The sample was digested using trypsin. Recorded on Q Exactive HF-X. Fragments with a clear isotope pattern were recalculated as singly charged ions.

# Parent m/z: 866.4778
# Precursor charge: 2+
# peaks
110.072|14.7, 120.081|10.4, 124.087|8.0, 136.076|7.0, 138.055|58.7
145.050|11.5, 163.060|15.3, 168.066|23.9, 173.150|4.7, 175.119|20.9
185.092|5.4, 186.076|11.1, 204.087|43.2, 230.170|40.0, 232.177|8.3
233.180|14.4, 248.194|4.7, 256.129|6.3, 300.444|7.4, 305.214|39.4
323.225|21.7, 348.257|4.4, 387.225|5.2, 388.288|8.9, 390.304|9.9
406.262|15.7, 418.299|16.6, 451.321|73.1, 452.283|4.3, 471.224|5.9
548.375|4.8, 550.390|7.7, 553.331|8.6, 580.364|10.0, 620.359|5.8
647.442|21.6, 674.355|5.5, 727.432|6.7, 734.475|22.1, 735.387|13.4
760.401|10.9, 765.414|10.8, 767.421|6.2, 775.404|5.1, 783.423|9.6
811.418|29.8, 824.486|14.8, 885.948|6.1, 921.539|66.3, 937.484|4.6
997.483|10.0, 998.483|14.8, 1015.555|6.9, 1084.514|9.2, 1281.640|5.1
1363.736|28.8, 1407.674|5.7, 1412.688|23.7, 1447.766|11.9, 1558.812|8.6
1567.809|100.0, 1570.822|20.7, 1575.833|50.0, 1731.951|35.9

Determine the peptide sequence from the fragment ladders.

The precursor at m/z 866.4778, charge 2+, has a neutral mass of 1730.941 Da.

y-ion ladder, read starting at the C-terminus, from H2O plus a proton (19.018):
y1 451.321: +432.303 = K(+304.21)
y2 580.364: +129.043 = E
y3 727.432: +147.068 = F
y4 824.486: +97.054 = P
y5 921.539: +97.053 = P
Subtract the last y ion from the whole peptide (MH+): 810.41 = a gap (residues unknown)

b ions read from the N-terminal end; the starting point is a proton (1.007):
b1 406.262: +405.255 = T with the terminal +304.21
b2 553.331: +147.069 = F
b4 811.418: +258.087 = possibly E + E
b? 1281.640: +470.222 = a gap (residues unknown)
From the final b ion to the whole peptide (MH+ minus water): 432.30 = K(+304.21)

That gives (+304.21)-TF(258.087 Da)PPFEK(+304.21); these steps do not settle the rest.

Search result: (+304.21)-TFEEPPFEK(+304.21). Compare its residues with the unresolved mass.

EE weighs 258.085, for the gap of 258.087.
Peptide mass: 1730.938 Da (calculated).

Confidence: high
Annotation: y1 (451.32); y2 (580.36); y3 (727.43); y4 (824.49); y5 (921.54); b1 (406.26); b2 (553.33); b4 (811.42); b8 (1281.64); a4 (783.42); p (1731.95); EPPF internal (471.22); imm. F (120.08); tag ion (305.21)